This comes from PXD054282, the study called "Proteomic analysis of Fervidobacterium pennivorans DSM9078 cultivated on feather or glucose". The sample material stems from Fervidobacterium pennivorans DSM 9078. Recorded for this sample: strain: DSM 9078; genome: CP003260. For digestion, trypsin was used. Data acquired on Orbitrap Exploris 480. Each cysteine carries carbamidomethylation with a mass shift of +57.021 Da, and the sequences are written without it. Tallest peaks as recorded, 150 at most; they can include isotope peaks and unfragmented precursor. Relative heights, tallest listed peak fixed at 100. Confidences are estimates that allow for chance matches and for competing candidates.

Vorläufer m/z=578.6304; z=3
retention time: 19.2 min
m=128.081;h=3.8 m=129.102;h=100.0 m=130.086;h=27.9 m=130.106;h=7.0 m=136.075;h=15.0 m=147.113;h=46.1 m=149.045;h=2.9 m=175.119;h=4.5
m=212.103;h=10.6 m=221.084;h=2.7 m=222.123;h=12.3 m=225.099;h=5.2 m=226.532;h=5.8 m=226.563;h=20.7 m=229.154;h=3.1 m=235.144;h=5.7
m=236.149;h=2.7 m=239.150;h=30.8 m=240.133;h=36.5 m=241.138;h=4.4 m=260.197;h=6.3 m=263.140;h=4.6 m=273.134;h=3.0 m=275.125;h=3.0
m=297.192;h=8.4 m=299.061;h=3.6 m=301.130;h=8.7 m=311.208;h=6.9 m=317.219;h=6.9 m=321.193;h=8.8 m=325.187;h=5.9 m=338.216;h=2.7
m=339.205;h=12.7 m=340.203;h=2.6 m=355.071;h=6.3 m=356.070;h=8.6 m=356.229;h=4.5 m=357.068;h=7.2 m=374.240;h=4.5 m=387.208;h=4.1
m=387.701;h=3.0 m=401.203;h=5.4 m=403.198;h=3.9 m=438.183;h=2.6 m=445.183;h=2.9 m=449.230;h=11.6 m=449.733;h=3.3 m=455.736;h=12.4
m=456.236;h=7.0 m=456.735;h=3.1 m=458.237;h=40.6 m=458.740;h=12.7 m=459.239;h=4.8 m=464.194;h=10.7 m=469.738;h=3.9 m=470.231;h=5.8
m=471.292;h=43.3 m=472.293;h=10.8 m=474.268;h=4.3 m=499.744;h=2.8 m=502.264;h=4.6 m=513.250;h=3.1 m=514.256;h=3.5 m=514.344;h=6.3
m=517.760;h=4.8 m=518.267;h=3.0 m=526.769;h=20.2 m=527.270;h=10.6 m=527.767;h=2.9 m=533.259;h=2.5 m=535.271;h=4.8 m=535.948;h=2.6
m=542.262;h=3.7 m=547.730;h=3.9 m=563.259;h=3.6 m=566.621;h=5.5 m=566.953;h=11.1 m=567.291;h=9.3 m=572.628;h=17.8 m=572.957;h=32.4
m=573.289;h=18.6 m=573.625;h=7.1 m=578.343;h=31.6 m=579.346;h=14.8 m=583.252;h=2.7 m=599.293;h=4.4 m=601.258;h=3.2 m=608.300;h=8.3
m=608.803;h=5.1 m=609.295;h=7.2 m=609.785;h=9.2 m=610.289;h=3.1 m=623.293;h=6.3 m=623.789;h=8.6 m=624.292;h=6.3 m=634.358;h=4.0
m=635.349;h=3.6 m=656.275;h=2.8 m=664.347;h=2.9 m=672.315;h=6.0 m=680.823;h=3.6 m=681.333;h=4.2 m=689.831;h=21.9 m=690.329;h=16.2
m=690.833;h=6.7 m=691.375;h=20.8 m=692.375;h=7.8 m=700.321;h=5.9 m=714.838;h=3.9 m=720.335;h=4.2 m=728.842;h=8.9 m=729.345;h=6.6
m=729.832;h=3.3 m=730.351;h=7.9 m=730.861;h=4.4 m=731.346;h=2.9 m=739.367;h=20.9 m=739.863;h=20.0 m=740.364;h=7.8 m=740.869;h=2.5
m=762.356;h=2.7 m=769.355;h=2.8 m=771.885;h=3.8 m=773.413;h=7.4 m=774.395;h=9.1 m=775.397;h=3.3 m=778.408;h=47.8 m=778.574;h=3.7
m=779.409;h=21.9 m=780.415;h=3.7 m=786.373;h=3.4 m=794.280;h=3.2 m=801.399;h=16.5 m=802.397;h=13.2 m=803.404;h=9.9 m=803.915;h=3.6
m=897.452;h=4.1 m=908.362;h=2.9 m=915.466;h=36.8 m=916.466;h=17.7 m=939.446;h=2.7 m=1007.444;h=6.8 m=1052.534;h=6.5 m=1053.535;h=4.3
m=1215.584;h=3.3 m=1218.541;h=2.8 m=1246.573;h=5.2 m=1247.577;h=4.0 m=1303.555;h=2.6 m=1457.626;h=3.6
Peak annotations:
mz,ion
129.10,y1-H2O
778.41,y8
147.11,y1
471.29,y5
458.24,y9^2
915.47,y9
240.13,b2-NH3
572.96,prec-NH3^3
239.15,b2-H2O
130.09,y1-NH3
779.41,y8+i
689.83,y12^2
739.37,y13^2
691.38,y7
526.77,y10^2
739.86,y13^2+i
573.29,prec-NH3^3+i
572.63,prec-H2O^3
916.47,y9+i
801.40,b6-H2O
690.33,y12^2+i
136.08,Y immonium
802.40,b6-H2O+i
458.74,y9^2+i
339.21,b3-NH3
449.23,y9-H2O^2
472.29,y5+i
464.19,int(YYH)
212.10,int(PGG)
527.27,y10^2+i
803.40,b6-H2O+2i
728.84,b13-H2O^2
301.13,int(YH)
623.79,b10-NH3^2
608.30,y11^2
740.36,y13^2+2i
692.38,y7+i
573.63,prec-NH3^3+2i
130.11,y1-H2O+i
317.22,y3
690.83,y12^2+2i
729.35,b13-H2O^2+i
1052.53,y10
624.29,b10-NH3^2+i
623.29,b10-H2O^2
260.20,y2
672.32,b11-NH3^2
325.19,int(PGGL)
470.23,b7-NH3^2
235.14,int(VY-CO)
401.20,b6-H2O^2
225.10,int(HS)
1246.57,b10-NH3
608.80,y11^2+i
517.76,y10-H2O^2
459.24,y9^2+2i
502.26,b4-NH3
263.14,int(VY)
374.24,y4
356.23,b3
241.14,b2-NH3+i
599.29,y11-H2O^2
1053.54,y10+i
897.45,y9-H2O
634.36,y6
1247.58,b10-NH3+i
469.74,b7-H2O^2
780.42,y8+2i
680.82,b11^2
563.26,int(VYYH)
449.73,y9-H2O^2+i
1215.58,y11
513.25,b8-H2O^2
273.13,int(YH-CO)
275.13,int(HH)
664.35,b5-H2O
445.18,int(HSGY)
527.77,y10^2+2i
338.22,b3-H2O
939.45,b7-NH3
740.87,y13^2+3i
Proposed peptides:
1. QKVYYHHSGYPGGLK, probability 0.99
Chemical formula: C81H116N22O21 | Theoretical neutral mass: 1732.8685 Da | Mass error: +0.5 ppm | Matched intensity: 73% | Bonds covered: 13 of 14 | Observed mass: 1732.869 Da | Order not fixed by the main ion series: Q1-K2